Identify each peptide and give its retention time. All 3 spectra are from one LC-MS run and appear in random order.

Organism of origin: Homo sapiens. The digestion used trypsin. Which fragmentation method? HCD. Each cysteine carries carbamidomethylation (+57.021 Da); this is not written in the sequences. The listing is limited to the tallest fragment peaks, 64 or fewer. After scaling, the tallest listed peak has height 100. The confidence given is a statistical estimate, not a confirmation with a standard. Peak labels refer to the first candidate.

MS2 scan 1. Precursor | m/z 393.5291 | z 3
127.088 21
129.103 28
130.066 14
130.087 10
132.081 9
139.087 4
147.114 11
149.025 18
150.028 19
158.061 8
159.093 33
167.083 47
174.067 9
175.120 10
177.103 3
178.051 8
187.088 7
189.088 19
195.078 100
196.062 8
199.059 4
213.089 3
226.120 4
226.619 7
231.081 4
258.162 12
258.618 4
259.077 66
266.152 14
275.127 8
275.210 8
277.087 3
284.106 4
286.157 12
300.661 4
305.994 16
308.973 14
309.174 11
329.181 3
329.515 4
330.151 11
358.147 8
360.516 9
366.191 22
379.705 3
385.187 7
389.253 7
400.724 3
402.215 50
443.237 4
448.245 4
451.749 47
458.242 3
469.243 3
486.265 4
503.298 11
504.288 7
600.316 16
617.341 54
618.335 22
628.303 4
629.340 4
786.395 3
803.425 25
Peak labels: {"129.103": "y1-H2O", "130.087": "y1-NH3", "147.114": "y1", "159.093": "W immonium", "213.089": "b2-CH4SO", "258.162": "int VW-CO", "259.077": "b2-H2O", "275.210": "y2", "277.087": "b2", "286.157": "int VW", "300.661": "y5-NH3++", "309.174": "y5++", "358.147": "b3-H2O", "389.253": "y3", "402.215": "y6++", "443.237": "y7-NH3++", "451.749": "y7++", "486.265": "y4-NH3", "503.298": "y4", "600.316": "y5-NH3", "617.341": "y5", "786.395": "y6-NH3", "803.425": "y6"}
Top hit: EM[Oxidation]VWNNNKK (prob. 0.99)
RT: 24.8 min

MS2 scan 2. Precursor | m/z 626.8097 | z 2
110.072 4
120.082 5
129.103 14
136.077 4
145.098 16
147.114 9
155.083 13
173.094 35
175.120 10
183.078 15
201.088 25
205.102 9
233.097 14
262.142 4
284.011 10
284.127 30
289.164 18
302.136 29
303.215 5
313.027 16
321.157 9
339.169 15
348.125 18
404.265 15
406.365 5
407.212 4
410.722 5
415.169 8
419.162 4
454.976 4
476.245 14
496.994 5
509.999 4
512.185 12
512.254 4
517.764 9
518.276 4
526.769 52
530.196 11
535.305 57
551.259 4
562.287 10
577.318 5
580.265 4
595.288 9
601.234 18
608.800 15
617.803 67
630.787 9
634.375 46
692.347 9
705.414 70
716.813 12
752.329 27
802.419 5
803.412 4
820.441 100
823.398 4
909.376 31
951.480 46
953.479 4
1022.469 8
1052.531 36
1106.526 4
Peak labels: {"129.103": "y1-H2O", "147.114": "y1", "173.094": "a2", "183.078": "b2-H2O", "201.088": "b2", "205.102": "int TM-CO", "233.097": "int TM", "284.127": "b3-H2O", "302.136": "b3", "303.215": "y2", "348.125": "int TMD", "404.265": "y3", "410.722": "y7++", "415.169": "b4-H2O", "419.162": "int ATMD", "476.245": "y8++", "517.764": "y9-H2O++", "518.276": "y4-NH3", "526.769": "y9++", "530.196": "b5-H2O", "535.305": "y4", "562.287": "y10++", "601.234": "b6-H2O", "617.803": "precursor-H2O++", "634.375": "y5", "705.414": "y6", "803.412": "y7-NH3", "820.441": "y7", "951.480": "y8", "1052.531": "y9"}
Top hit: EATMDAVMTRK (prob. 0.99)
RT: 31.6 min

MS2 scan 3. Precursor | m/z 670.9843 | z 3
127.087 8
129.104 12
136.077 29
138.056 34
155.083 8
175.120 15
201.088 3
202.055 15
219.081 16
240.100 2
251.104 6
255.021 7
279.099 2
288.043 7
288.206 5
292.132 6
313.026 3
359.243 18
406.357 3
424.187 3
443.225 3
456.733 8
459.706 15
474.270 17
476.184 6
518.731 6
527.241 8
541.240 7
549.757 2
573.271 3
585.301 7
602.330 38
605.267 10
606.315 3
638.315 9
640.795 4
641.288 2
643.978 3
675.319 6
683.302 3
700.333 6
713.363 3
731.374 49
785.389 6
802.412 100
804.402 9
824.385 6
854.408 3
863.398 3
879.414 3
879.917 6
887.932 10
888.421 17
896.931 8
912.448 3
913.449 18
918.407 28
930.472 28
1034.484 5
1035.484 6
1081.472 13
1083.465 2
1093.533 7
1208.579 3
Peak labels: {"136.077": "Y immonium", "155.083": "b2-CH4SO", "175.120": "y1", "201.088": "int AE", "219.081": "b2", "251.104": "int DY-CO", "279.099": "int DY", "288.206": "y2", "292.132": "int YQ", "359.243": "y3", "443.225": "int KAQD", "456.733": "y8-H2O++", "459.706": "b8++", "474.270": "y4", "476.184": "b4", "541.240": "b9++", "585.301": "y5-NH3", "602.330": "y5", "605.267": "b10++", "675.319": "b6", "713.363": "y6-H2O", "731.374": "y6", "785.389": "y7-NH3", "802.412": "y7", "824.385": "y14-NH3++", "854.408": "b8-CH4SO", "887.932": "y15-H2O++", "888.421": "y15-NH3++", "896.931": "y15++", "913.449": "y8-NH3", "918.407": "b8", "930.472": "y8", "1081.472": "b9", "1093.533": "y9"}
Top hit: AM[Oxidation]QEKAQDYQAEQDALR (prob. 0.99)
RT: 32.7 min